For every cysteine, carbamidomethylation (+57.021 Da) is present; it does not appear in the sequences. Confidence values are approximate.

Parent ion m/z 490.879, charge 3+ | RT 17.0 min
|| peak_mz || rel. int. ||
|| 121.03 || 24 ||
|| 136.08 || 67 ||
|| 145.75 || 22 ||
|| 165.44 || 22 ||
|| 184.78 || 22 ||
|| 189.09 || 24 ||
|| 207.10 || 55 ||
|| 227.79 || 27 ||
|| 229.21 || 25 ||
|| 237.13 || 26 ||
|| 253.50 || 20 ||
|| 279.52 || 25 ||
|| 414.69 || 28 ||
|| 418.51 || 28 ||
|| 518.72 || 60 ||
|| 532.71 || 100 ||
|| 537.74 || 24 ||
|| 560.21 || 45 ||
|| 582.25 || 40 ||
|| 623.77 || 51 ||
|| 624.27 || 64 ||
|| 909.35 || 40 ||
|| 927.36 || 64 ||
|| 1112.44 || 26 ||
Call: DGYHSETHHVTTS (confidence 90%)
Modified residues: none; Theoretical neutral mass: 1469.6171 Da; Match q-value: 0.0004; Source protein: Uncharacterized protein LOC113496580 isoform X1 (LOC113496580, A0A7E5VTH2); Position in protein: 274-286; Species: Trichoplusia ni; Order taken from the database: D1-S5, E6-H8, T12-S13
Fragment annotation: 136.08 (imm Y), 189.09 (y2-18), 207.10 (y2), 237.13 (internal HV), 532.71 (b9(2+)), 560.21 (b5), 582.25 (b10(2+)), 623.77 (b11-18(2+)), 624.27 (b11-18(2+) 13C), 909.35 (b8-18), 927.36 (b8)

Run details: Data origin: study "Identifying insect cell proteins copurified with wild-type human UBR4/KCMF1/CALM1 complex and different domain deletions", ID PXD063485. Origin (species): Trichoplusia ni. Experimental condition: strain: High Five cells; material: purified recombinant human UBR4/KCMF1/CALM1 complex with copurified insect proteins; extract: HisTrap affinity and size-exclusion purification. The proteins were cleaved with Asp-N. Fragment spectra were generated by HCD and measured on Orbitrap Exploris 480.